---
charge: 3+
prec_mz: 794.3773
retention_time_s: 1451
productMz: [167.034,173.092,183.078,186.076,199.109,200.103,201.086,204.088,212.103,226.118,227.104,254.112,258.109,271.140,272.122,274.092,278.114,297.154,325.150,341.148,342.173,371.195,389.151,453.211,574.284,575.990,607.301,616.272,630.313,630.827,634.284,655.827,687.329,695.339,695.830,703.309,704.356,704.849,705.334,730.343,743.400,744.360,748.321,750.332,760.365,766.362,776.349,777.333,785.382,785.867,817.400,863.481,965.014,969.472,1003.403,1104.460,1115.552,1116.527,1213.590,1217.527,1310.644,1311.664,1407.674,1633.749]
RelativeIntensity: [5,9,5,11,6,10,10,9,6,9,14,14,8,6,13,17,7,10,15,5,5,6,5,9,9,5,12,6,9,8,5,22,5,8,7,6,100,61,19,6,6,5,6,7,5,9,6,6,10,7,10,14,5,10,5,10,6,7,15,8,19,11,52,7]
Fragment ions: a2 (173.092); b2-18 (183.078); internal PE-28 (199.109); internal AQ (200.103); b2 (201.086); internal NP (212.103); internal PE (227.104); b3-18 (254.112); internal AAQ (271.140); b3 (272.122); internal YN (278.114); b4-18 (325.150); internal NPE (341.148); internal AAAQ (342.173); b5-18 (453.211); y10^2 (607.301); b6-18 (616.272); b6 (634.284); y11^2 (655.827); y12-18^2 (695.339); y12-17^2 (695.830); y12^2 (704.356); y12^2 13C (704.849); b7 (748.321); y13-17^2 (760.365); y14^2 (817.400); y9 (1116.527); y10 (1213.590); y11 (1310.644); y11 13C (1311.664); y12 (1407.674)
Candidate peptides:
* EAAAQYNPEPPPPRTHYSNIE, probability 90%
Mods: none; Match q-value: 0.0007; Protein match: Calpain small subunit 1 (CAPNS1, P04632); Species: Homo sapiens; Order taken from the database: E1-A2, A4-Y6, P8-E9, P13-E21

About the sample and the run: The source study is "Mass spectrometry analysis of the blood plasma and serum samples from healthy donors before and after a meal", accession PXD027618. Taxonomy: Homo sapiens. Protease digestion: not performed. What were the spectra measured on? Q Exactive HF.